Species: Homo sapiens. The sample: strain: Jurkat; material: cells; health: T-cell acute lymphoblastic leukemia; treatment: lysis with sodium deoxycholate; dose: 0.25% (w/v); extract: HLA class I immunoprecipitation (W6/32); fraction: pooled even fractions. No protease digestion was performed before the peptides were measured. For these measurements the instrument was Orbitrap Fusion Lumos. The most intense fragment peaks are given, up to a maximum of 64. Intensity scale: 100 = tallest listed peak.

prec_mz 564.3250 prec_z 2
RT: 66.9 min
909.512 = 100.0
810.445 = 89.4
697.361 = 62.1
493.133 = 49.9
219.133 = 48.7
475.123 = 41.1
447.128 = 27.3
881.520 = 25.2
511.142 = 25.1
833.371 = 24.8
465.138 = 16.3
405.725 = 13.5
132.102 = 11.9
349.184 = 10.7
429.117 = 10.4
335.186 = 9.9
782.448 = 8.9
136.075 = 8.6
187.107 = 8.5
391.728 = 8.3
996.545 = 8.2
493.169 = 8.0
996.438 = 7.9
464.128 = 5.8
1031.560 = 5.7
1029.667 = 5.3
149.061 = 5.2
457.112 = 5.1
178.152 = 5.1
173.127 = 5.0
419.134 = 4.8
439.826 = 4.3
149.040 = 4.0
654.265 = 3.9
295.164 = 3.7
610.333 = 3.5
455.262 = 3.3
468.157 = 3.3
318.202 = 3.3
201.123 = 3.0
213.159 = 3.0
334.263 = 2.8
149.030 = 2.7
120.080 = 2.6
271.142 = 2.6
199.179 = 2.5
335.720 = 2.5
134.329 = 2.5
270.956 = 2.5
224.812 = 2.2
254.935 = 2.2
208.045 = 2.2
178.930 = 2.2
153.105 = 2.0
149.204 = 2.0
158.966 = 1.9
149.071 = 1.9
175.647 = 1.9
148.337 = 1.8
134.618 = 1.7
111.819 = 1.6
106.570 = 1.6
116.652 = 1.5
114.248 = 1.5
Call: SPRENILVSL, likely; alternatively LVQNNQLVSL, long shot
Peak assignments, assuming the first:
132.102 → y1
187.107 → internal VS
201.123 → y2-18
213.159 → internal LV
219.133 → y2
318.202 → y3
349.184 → b6^2
405.725 → b7^2
455.262 → b8^2
610.333 → internal PRENI
697.361 → b6
782.448 → a7
810.445 → b7
881.520 → a8
909.512 → b8
996.545 → b9